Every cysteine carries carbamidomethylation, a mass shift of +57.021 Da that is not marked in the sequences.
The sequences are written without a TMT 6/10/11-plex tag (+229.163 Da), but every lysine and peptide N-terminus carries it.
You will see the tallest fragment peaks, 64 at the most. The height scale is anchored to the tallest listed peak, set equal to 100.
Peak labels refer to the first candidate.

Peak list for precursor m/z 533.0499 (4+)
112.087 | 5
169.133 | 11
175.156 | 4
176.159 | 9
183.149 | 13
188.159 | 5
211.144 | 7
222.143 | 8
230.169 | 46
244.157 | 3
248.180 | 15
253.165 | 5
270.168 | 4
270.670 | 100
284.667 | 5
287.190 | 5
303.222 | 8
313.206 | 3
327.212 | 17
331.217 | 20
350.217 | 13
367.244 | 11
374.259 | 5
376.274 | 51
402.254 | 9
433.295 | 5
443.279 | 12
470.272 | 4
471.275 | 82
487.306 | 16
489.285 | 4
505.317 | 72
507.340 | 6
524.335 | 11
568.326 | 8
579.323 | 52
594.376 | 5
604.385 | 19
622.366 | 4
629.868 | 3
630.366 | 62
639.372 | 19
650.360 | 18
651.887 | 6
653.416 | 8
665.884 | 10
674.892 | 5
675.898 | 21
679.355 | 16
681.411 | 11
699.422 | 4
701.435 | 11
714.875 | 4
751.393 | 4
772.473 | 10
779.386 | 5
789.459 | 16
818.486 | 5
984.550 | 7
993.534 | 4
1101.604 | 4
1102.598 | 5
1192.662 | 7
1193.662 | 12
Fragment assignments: y1 +K = 376.27, y2 +E = 505.32, y2²⁺ = 253.17, y3 +V = 604.39, y4 +P = 701.44, y5 +A = 772.47, y7 +PD = 984.55, y10²⁺ +PLR = 675.90, b1 +T = 331.22, b2 +A = 402.25, b5 +S(ph)PL = 779.39, b10²⁺ = 679.36, b11²⁺ +A = 714.88, y2-H2O = 487.31, y2-H2O²⁺ = 244.16, b3-H3PO4 = 471.28, b4-H3PO4 = 568.33, b5-H3PO4 = 681.41, b10-H3PO4²⁺ = 630.37, b11-H3PO4²⁺ = 665.88, a1 = 303.22, a2 = 374.26, a5 = 751.39, internal-PL-CO = 183.15, internal-PL = 211.14, internal-PLR = 367.24, internal-PLRPD = 579.32, internal-PLRPDA = 650.36, R-NH3 immonium = 112.09, intact tag = 230.17
Ranking:
- TAS(ph)PLPLRPDAPVEK (confidence 99%)
Mods: phosphorylation on S3 | Monoisotopic mass: 2128.1699 Da | Protein match: Chromodomain-helicase-DNA-binding protein 8 (CHD8, Q9HCK8) | Protein positions: 1993-2007 | Organism: Homo sapiens

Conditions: Derived from Homo sapiens. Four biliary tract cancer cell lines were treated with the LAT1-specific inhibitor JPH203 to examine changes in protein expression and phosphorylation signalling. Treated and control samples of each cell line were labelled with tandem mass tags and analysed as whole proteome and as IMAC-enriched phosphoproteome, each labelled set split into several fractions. Sample conditions: strain: KKU-100; material: biliary tract cancer cells; extract: IMAC phosphopeptide enrichment. Protein digestion was performed with trypsin. Instrument used: Q Exactive.